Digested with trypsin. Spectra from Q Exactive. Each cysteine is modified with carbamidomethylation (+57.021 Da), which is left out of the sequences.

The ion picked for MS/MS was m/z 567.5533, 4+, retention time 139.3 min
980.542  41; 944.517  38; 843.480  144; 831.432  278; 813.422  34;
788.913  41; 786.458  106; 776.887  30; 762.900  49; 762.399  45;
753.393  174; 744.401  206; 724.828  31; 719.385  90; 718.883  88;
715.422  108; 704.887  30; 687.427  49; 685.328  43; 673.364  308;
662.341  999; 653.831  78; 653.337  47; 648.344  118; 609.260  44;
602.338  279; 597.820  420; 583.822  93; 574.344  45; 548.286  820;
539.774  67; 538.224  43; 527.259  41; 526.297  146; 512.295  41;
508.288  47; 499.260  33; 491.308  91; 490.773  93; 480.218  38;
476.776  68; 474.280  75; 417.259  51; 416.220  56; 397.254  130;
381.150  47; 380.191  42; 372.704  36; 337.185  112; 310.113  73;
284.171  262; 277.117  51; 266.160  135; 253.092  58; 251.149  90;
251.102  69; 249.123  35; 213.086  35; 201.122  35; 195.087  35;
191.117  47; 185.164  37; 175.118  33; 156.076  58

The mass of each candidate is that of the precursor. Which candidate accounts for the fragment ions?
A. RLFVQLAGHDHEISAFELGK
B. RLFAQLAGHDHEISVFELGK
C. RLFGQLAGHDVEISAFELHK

C
Matched b and y ions by option: 1 for A, 2 for B and 24 for C.

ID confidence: 99%
Peak annotations:
int GH: 195.087
int IS: 201.122
int FE-CO: 249.123
int LH: 251.149
int HD: 253.092
y2-H2O: 266.160
int FE: 277.117
y2: 284.171
int GHD: 310.113
y5++: 337.185
y6++: 372.704
int ELH: 380.191
int AGHD: 381.150
y3: 397.254
y7++: 416.220
b3: 417.259
b4: 474.280
b9++: 490.773
y4-H2O: 508.288
y4: 526.297
int FELH: 527.259
b10-NH3++: 539.774
b10++: 548.286
a5: 574.344
b11++: 597.820
b5: 602.338
b12-H2O++: 653.337
b12-NH3++: 653.831
b12++: 662.341
y5: 673.364
a6: 687.427
b6: 715.422
b13++: 718.883
b13++ iso1: 719.385
y6: 744.401
b14-H2O++: 753.393
b14++: 762.399
b14++ iso1: 762.900
y14++: 776.887
b7: 786.458
b15-H2O++: 788.913
y7-H2O: 813.422
y7: 831.432
b8: 843.480
y8: 944.517
b9: 980.542